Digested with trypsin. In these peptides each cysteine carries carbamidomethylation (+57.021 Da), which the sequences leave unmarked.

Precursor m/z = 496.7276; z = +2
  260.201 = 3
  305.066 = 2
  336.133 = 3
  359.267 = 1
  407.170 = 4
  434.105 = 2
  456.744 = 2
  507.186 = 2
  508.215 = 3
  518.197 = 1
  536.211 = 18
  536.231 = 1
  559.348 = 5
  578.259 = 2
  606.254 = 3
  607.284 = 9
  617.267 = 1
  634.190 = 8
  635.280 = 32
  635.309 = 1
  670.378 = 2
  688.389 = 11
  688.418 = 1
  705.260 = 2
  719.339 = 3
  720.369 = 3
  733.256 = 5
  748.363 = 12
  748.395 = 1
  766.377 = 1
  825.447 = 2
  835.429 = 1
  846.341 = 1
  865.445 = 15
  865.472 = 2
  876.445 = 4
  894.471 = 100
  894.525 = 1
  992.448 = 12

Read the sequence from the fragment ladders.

The precursor m/z of 496.7276 at charge 2+ translates to a neutral mass of 991.441 Da.

y ladder from the C-terminus, baseline water + proton = 19.018:
y2 260.201: +241.183 = a mass that would fit K + L/I
y3 359.267: +99.066 = V
y5 559.348: +200.081 = a mass that would fit A + E
y6 688.389: +129.041 = E
y7 825.447: +137.058 = H
From the end of the y ladder to the whole peptide (MH+): 167.00 = S(+79.97)

b ladder, starting at 1.007 for a proton, read from the N-terminus:
b? 305.066: +304.059 = a stretch of undetermined residues
b? 434.105: +129.039 = E
b? 634.190: +200.085 = a mass that would fit A + E
b? 733.256: +99.066 = V
b? 846.341: +113.085 = L/I
End of the b ladder to MH+ - H2O: 128.10 = K

Reading, N- to C-terminus: S[Phospho]HE[200.085]VLK (unresolved stretches are given as masses). Leu and Ile weigh the same, so both are written L.

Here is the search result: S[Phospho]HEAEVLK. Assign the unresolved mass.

- AE: calculated 200.080, observed 200.085
Calculated mass 991.438 Da; observed 991.441 Da.

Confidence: high
Peaks accounted for: y2 (260.201) | b2 (305.066) | b3-H3PO4 (336.133) | y3 (359.267) | b4-H3PO4 (407.170) | b3 (434.105) | b5-H3PO4 (536.211) | y5 (559.348) | b5 (634.190) | b6-H3PO4 (635.280) | y6-H2O (670.378) | y6 (688.389) | a6 (705.260) | b6 (733.256) | b7-H3PO4 (748.363) | y7 (825.447) | b7 (846.341) | precursor (992.448)